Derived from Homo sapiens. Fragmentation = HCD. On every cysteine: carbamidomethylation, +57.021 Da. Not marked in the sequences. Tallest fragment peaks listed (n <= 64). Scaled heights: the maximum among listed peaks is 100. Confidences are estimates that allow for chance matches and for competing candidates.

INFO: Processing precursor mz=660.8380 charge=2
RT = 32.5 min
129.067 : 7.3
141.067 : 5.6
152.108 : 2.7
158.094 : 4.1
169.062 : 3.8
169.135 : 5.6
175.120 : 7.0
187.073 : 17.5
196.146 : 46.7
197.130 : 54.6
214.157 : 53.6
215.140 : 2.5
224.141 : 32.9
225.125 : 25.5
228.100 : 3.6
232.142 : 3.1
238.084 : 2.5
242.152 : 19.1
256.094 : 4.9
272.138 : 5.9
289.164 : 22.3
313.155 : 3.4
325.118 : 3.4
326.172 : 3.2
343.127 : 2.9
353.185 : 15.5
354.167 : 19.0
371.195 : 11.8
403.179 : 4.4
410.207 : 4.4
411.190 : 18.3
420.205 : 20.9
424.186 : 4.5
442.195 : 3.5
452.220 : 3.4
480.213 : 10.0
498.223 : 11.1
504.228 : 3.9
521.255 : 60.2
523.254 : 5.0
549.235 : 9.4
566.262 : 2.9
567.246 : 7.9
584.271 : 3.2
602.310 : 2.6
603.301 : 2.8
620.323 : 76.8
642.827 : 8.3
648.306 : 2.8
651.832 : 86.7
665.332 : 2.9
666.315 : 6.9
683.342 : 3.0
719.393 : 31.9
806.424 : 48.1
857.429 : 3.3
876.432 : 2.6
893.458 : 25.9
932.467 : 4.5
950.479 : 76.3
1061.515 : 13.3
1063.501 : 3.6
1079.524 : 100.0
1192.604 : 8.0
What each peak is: 158.094 -> y1-NH3, 169.062 -> int EG-H2O, 175.120 -> y1, 187.073 -> int EG, 214.157 -> a2, 224.141 -> b2-H2O, 225.125 -> b2-NH3, 232.142 -> y2, 242.152 -> b2, 272.138 -> y3-NH3, 289.164 -> y3, 353.185 -> b3-H2O, 354.167 -> b3-NH3, 371.195 -> b3, 403.179 -> y4-NH3, 410.207 -> b4-H2O, 411.190 -> b4-NH3, 420.205 -> y4, 498.223 -> b5-NH3, 504.228 -> y5-NH3, 521.255 -> y5, 584.271 -> b6-H2O, 602.310 -> y6-H2O, 603.301 -> y6-NH3, 620.323 -> y6, 651.832 -> precursor-H2O^2, 683.342 -> b7-H2O, 719.393 -> y7, 806.424 -> y8, 876.432 -> y9-NH3, 893.458 -> y9, 932.467 -> y10-H2O, 950.479 -> y10, 1061.515 -> y11-H2O, 1079.524 -> y11, 1192.604 -> y12
Possible sequences: {"QLEGSSVVTMGGR": 0.99}
PTMs: none
Chemical formula: C53H93N17O20S
Calculated monoisotopic mass: 1319.6503 Da
Intensity explained: 79%
Bonds covered: 12 of 12
Protein match: 3-hydroxyanthranilate 3,4-dioxygenase (HAAO, P46952)
Protein's organism: Homo sapiens
Order not shown by the fragments: none